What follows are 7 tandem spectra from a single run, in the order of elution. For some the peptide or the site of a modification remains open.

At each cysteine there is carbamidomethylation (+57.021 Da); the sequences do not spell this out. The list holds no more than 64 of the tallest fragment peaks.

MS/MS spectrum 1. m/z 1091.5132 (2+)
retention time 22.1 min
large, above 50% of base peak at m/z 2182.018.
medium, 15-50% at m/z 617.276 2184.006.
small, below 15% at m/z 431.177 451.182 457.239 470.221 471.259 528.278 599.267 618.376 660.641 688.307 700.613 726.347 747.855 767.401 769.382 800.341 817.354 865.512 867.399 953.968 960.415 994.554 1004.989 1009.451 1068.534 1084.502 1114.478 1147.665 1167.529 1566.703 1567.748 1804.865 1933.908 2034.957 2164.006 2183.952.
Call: KAGEAAPAAAETPAEEAPAAETE [90%]
Molecular formula: C91H144N24O38
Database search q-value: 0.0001
Measured neutral mass: 2181.012 Da
Ions assigned: p at 2182.018, y6 at 617.276, b21 at 1933.908, b22 at 2034.957, y7 at 688.307, b6 at 528.278, b9 at 767.401, b12 at 1068.534, b20 at 1804.865, b5 at 457.239, y11 at 1114.478, y8 at 817.354, b16++ at 747.855, internal PAAET at 470.221, y4-H2O at 431.177, y6-H2O at 599.267

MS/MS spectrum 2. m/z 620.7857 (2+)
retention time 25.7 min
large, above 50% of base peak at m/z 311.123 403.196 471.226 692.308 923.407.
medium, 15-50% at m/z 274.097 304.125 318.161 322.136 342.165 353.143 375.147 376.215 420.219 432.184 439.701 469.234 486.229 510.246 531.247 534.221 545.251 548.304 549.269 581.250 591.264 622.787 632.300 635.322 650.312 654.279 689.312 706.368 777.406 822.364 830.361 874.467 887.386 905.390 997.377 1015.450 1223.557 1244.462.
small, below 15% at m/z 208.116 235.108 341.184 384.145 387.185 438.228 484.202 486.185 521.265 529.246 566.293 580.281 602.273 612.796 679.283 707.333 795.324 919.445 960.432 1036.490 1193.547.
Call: AYSVQTGDTLGE [99%]
Molecular formula: C52H81N13O22
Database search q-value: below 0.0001
Measured neutral mass: 1239.557 Da
Ions assigned: y7 at 692.308, b4-H2O at 403.196, b9 at 923.407, b5 at 549.269, b9-H2O at 905.390, b3 at 322.136, y6 at 591.264, y3 at 318.161, b6-H2O at 632.300, b7-H2O at 689.312, b6 at 650.312, b3-H2O at 304.125, b8 at 822.364, internal TGDT at 375.147, b5-H2O at 531.247, b7 at 707.333, b10 at 1036.490, b2 at 235.108, y9 at 919.445, internal GDTL at 387.185

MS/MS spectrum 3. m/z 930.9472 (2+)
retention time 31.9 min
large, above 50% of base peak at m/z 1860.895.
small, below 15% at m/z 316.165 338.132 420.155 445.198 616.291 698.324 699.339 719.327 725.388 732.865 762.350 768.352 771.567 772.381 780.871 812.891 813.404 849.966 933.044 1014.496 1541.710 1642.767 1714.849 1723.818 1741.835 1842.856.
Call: YYSTRPFVQHDFTVT [90%]
Molecular formula: C87H121N21O25
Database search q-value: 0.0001
Measured neutral mass: 1859.880 Da
Ions assigned: b14 at 1741.835, b13 at 1642.767, b14-H2O at 1723.818, b12 at 1541.710, y6 at 719.327, b12-H2O++ at 762.350, b13-H2O++ at 812.891, b8 at 1014.496, b6 at 768.352

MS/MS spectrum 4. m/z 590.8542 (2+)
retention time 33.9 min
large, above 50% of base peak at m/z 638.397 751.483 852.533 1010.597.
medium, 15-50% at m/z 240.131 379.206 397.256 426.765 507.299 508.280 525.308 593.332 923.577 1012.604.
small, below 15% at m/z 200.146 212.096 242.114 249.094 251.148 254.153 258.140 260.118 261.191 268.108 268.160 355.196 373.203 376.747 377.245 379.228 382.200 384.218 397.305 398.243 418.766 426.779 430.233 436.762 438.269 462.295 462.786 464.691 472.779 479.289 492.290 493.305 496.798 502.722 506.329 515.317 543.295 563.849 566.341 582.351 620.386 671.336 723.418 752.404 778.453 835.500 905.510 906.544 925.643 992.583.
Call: GLSATIIQHLK [99%]
Molecular formula: C53H93N15O15
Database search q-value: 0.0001
Measured neutral mass: 1179.694 Da
Ions assigned: y5 at 638.397, y9 at 1010.597, y7 at 852.533, y6 at 751.483, y8 at 923.577, y4 at 525.308, internal IQH at 379.206, b3-H2O at 240.131, y3 at 397.256, y7++ at 426.765, y4-NH3 at 508.280, y9-H2O++ at 496.798, b5 at 430.233, internal HL at 251.148, y9-H2O at 992.583, internal IIQH at 492.290, y8++ at 462.295, y8-NH3 at 906.544, p-NH3++ at 582.351, y7-NH3 at 835.500

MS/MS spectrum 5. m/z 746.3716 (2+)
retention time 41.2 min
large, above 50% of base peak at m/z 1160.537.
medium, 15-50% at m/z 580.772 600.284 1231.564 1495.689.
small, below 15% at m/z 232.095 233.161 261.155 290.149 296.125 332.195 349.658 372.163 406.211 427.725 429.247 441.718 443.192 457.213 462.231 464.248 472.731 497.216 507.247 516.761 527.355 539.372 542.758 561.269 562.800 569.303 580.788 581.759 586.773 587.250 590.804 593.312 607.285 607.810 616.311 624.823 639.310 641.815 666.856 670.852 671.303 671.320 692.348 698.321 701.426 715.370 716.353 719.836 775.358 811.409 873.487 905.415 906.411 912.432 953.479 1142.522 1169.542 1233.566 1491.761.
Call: FLAPGTAYAHIAME [80%] / none of these [20%]
Measured neutral mass: 1490.729 Da
Ions assigned: y11 at 1160.537, y12 at 1231.564, y11++ at 580.772, y5 at 600.284, b2 at 261.155, y11-H2O at 1142.522, y12-H2O++ at 607.285, y6 at 671.320, a2 at 233.161, b3 at 332.195, b6-H2O at 569.303, b4 at 429.247, y8 iso1 at 906.411, y8 at 905.415, internal YAH at 372.163, b11-H2O++ at 562.800

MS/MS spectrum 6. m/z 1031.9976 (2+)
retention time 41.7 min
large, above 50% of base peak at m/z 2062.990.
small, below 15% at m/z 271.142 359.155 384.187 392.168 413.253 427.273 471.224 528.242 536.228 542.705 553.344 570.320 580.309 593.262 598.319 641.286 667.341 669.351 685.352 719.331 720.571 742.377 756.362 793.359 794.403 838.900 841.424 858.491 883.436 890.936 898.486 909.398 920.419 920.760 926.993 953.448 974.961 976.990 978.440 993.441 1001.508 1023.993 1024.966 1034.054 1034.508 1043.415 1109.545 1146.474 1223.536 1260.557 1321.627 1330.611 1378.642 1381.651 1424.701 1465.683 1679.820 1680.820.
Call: GGPATTLSGPDGVDVVTFGCR [90%]
Molecular formula: C87H139N25O31S
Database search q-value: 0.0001
Measured neutral mass: 2061.981 Da
Ions assigned: p at 2062.990, b7 at 598.319, y13 at 1378.642, b9 at 742.377, y3 at 392.168, b8 at 685.352, y19++ at 974.961, y9-H2O at 1034.508, y12 at 1321.627, b8-H2O at 667.341, y8 at 953.448, y17++ at 890.936, y10 at 1109.545, b5 at 384.187, y16 iso1 at 1680.820, b7-H2O at 580.309, y16 at 1679.820, y14 at 1465.683

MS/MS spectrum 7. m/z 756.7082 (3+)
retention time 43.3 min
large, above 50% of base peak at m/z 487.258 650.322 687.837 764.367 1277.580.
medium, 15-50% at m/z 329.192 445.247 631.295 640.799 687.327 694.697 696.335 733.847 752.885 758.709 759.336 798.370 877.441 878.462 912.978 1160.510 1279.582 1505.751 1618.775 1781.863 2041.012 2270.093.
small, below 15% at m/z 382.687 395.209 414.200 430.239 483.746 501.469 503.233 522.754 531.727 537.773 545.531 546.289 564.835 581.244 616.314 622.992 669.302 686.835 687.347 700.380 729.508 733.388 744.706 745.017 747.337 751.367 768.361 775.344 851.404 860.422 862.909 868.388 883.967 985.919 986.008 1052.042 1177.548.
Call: VENALDKDYQ[+0.9840]TILNYGTPGR [75%] / VEN[+0.9840]ALDKDYQTILNYGTPGR [5%] / none of these [20%]
Measured neutral mass: 2267.103 Da
Ions assigned under the best match: y7 at 764.367, y5 at 487.258, y6 at 650.322, b12-NH3++ at 687.837, b15 at 1781.863, b12-H2O++ at 687.327, b11-NH3++ at 631.295, b14 at 1618.775, y3 at 329.192, y8 at 877.441, b12++ at 696.335, b10-NH3 at 1160.510, b13++ at 752.885, y7-NH3 at 747.337, b8-NH3 at 868.388, y10++ at 546.289, y4 at 430.239, y8-NH3 at 860.422, b10 at 1177.548, b4 at 414.200, y10-NH3++ at 537.773, y15-NH3++ at 862.909, y7++ at 382.687

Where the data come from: Sample: Caulobacter vibrioides NA1000. Sample conditions: strain: NA1000; medium: PYE. The protease here was trypsin. MS used: timsTOF Pro.